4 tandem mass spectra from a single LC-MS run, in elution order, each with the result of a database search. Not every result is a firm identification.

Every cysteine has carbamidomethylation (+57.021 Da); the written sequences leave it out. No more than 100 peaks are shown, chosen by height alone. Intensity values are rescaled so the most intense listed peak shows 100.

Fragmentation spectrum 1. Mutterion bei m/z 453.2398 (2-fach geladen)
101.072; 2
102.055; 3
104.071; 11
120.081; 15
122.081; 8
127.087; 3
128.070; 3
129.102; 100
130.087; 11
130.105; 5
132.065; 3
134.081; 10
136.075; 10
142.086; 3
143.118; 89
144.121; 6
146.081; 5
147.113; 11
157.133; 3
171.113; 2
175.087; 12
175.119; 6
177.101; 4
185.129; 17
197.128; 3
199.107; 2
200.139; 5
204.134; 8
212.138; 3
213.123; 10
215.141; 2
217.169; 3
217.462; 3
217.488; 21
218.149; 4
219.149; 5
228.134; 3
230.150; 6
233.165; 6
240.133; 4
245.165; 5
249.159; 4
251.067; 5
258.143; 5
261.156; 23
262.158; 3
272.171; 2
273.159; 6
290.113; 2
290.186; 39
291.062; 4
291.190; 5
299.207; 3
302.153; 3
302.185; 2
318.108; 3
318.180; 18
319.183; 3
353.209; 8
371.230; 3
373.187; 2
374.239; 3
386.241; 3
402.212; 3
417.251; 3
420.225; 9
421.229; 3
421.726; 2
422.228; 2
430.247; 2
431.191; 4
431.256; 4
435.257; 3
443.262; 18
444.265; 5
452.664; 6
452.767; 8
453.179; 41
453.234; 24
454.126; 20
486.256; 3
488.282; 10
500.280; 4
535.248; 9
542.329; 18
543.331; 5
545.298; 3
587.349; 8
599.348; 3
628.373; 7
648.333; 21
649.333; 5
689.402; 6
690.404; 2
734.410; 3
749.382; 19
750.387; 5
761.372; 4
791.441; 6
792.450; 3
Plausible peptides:
#1 KELDSWK, probability 70%
Annotation:
ion	m/z
imm E	102.06
y1-H2O	129.10
y1-NH3	130.09
y1-H2O M+1	130.11
y1	147.11
a2	230.15
b2-H2O	240.13
b2	258.14
b3	371.23
y3-H2O	402.21
y3	420.23
y3 M+1	421.23
b4	486.26
y4	535.25
y5	648.33
y5 M+1	649.33

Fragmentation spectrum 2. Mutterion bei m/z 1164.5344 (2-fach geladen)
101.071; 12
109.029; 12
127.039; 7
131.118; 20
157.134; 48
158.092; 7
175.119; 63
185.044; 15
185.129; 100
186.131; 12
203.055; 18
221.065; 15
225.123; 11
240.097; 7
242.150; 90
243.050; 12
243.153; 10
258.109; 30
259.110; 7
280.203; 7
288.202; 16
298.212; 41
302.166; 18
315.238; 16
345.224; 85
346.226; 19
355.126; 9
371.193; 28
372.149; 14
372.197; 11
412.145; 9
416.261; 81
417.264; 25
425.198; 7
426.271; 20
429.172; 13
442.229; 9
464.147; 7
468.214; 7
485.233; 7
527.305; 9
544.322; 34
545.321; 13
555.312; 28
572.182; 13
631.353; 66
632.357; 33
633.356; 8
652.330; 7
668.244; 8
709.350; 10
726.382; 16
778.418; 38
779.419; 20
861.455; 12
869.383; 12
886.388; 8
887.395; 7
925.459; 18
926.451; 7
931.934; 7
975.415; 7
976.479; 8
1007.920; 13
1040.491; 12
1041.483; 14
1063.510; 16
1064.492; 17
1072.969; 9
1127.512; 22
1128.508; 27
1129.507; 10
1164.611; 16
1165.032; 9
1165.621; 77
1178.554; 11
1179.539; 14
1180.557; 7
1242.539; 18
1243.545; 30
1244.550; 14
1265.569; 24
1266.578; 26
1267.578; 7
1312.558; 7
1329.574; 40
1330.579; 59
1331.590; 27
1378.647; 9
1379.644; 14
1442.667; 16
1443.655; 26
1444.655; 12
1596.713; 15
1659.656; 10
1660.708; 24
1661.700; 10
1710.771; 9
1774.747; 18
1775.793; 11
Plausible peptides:
#1 AILQENGCLSDSDM[+15.9949]FSQAGLR, probability 99%
Order not fixed by the main ion series: A1-I2, N6-G7
Annotation:
ion	m/z
imm Q	101.07
a2	157.13
y1-NH3	158.09
y1	175.12
b2	185.13
b2 M+1	186.13
int(QE-H2O)	240.10
int(LQ)	242.15
int(LQ) M+1	243.15
int(QE)	258.11
int(QE) M+1	259.11
b3-H2O	280.20
y2	288.20
b3	298.21
y3	345.22
y3 M+1	346.23
int(LQE)	371.19
int(QEN)	372.15
int(LQE) M+1	372.20
y4	416.26
y4 M+1	417.26
b4	426.27
int(QENG)	429.17
int(LQEN)	485.23
y5	544.32
y5 M+1	545.32
b5	555.31
y6	631.35
y6 M+1	632.36
y6 M+2	633.36
b6-NH3	652.33
b7-NH3	709.35
b7	726.38
y7	778.42
y7 M+1	779.42
y8-CH4SO	861.46
b8-NH3	869.38
y8	925.46
y9-CH4SO	976.48
y9	1040.49
y10-CH4SO	1063.51
y10	1127.51
y10 M+1	1128.51
y10 M+2	1129.51
y11	1242.54
y12-CH4SO	1265.57
y12-CH4SO M+1	1266.58
y12-CH4SO M+2	1267.58
y12-NH3	1312.56
y12	1329.57
y12 M+1	1330.58
y12 M+2	1331.59
y13	1442.67

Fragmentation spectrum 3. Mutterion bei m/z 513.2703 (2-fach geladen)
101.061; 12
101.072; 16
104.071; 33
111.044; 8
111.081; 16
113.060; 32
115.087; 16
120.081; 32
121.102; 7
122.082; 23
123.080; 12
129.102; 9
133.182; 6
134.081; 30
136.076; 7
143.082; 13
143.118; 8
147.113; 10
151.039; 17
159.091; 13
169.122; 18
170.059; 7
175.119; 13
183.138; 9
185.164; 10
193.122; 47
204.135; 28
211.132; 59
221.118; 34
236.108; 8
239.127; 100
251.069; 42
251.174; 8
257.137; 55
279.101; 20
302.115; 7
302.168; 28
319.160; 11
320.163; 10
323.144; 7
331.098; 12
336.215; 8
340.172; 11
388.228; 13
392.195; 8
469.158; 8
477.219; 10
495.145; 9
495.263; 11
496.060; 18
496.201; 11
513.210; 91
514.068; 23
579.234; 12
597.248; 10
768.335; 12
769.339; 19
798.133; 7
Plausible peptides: unknown

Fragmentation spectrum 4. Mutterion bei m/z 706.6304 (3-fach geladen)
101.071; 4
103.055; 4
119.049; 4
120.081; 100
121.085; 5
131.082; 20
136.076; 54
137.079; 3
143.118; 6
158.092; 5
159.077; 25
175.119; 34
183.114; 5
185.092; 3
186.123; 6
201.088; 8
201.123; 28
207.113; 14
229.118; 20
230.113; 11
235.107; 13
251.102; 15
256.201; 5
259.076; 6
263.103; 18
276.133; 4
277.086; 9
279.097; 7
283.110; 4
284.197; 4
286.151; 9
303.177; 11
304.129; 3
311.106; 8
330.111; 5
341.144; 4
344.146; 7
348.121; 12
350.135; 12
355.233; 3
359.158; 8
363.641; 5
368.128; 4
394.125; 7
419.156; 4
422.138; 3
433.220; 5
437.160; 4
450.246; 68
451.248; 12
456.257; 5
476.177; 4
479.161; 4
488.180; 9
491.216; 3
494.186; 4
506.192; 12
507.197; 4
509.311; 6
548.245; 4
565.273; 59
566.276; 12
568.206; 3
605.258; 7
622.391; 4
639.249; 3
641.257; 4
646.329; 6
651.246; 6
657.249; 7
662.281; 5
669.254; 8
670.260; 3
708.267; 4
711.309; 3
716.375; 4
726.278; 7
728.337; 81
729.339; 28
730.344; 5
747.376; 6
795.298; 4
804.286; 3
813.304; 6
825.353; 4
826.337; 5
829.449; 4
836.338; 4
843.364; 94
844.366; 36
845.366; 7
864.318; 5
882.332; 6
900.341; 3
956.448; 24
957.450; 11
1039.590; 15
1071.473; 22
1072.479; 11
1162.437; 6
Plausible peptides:
#1 SAAEM[+15.9949]YGSSFDLDYDFQR, probability 99%
Order not fixed by the main ion series: S1-A2
Annotation:
ion	m/z
imm Q	101.07
imm F	120.08
imm F M+1	121.09
a2	131.08
imm Y	136.08
imm Y M+1	137.08
y1-NH3	158.09
b2	159.08
y1	175.12
int(AE)	201.09
int(DL-CO)	201.12
int(SF-CO)	207.11
int(DL)	229.12
b3	230.11
int(SF)	235.11
int(DY-CO)	251.10
int(EM[+15.9949]-H2O)	259.08
int(FD)	263.10
int(FQ)	276.13
int(EM[+15.9949])	277.09
int(DY)	279.10
int(M[+15.9949]Y-CO)	283.11
y2-NH3	286.15
y2	303.18
int(M[+15.9949]Y)	311.11
int(AEM[+15.9949]-H2O)	330.11
b4-H2O	341.14
int(DLD)	344.15
int(AEM[+15.9949])	348.12
int(SFD)	350.14
b4	359.16
int(M[+15.9949]YG)	368.13
int(DYD)	394.13
int(AAEM[+15.9949])	419.16
y3-NH3	433.22
y3	450.25
y3 M+1	451.25
b5-H2O	488.18
int(FDLD)	491.22
b5	506.19
b5 M+1	507.20
y4-NH3	548.25
y4	565.27
y4 M+1	566.28
b6-CH4SO	605.26
a6	641.26
b6-H2O	651.25
b7-CH4SO	662.28
b6	669.25
b6 M+1	670.26
b7-H2O	708.27
y5-NH3	711.31
b7	726.28
y5	728.34
y5 M+1	729.34
y5 M+2	730.34
b8-H2O	795.30
b8	813.30
y6-H2O	825.35
y6-NH3	826.34
b9-CH4SO	836.34
y6	843.36
y6 M+1	844.37
y6 M+2	845.37
b9-H2O	882.33
b9	900.34
y7	956.45
y7 M+1	957.45
y8	1071.47
y8 M+1	1072.48
b11	1162.44

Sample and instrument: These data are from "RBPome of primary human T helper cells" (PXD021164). The sample was obtained from Homo sapiens. The sample: material: CD4+ T helper cells (TH0 culture); treatment: UV crosslinking; extract: oligo-dT RNA interactome capture eluate, RNase treated. Digestion enzyme: trypsin. Mass spectrometer Q Exactive HF, fragmentation HCD.